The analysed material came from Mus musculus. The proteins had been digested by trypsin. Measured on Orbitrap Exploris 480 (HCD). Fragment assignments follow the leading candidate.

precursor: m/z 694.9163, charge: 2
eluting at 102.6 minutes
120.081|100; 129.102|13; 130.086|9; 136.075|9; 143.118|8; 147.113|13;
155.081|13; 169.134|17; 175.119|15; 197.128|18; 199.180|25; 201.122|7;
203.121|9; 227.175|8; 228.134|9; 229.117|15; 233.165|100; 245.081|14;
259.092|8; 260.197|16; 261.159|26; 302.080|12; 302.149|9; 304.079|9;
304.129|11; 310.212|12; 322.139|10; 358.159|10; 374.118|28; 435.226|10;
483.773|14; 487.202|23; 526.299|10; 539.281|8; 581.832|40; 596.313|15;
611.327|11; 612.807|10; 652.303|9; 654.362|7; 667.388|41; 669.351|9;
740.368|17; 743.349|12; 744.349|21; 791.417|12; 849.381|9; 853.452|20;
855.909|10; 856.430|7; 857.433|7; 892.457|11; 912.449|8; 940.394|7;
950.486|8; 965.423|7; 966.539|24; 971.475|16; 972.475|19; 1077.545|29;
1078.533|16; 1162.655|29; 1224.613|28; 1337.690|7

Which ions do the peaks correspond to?
175.119 y1+ +R
611.327 y5+
740.368 y6+ +E
853.452 y7+ +L
966.539 y8+ +L
483.773 y8++
1162.655 y10+ +PV
581.832 y10++
227.175 b2+ +II
199.180 a2+

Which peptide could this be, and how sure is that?
IIPVLLEHGLER (confidence 99%)
Probably mixed in: FIIDEELFGQTHQHELK [z=3] - y1+ 147.113, y2+ 260.197, b2+ 261.159, y4+ 526.299, y6+ 791.417, y7+ 892.457, y9+ 1077.545, y10+ 1224.613, y11+ 1337.690